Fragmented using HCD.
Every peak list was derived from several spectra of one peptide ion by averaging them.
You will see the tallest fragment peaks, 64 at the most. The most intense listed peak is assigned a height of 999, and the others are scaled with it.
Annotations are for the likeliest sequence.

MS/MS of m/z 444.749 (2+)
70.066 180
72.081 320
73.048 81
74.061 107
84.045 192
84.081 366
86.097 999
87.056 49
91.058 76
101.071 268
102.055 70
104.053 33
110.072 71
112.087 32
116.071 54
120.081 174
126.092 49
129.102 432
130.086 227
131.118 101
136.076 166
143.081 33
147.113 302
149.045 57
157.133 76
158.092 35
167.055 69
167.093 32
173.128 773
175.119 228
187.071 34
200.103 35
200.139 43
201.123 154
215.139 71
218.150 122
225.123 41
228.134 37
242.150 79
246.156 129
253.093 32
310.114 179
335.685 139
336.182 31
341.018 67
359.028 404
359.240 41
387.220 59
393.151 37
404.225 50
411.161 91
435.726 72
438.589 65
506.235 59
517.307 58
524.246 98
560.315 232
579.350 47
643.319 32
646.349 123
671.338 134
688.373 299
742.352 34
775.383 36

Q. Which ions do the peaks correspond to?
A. 84.045 is imm. Q-NH3; 86.097 is imm. L/I; 87.056 is imm. N; 101.071 is imm. Q; 112.087 is imm. R-NH3; 158.092 is y1-NH3+; 173.128 is a2+; 175.119 is y1+; 201.123 is b2+; 246.156 is y2+; 335.685 is y6-H2O++; 336.182 is y6-H2O++ isotope; 359.240 is y3+; 560.315 is y5+; 688.373 is y6+

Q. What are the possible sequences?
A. SLQNSLAR [99%]

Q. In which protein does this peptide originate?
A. UPF0229 protein YeaH (yeaH, P76235), residues 169 to 176.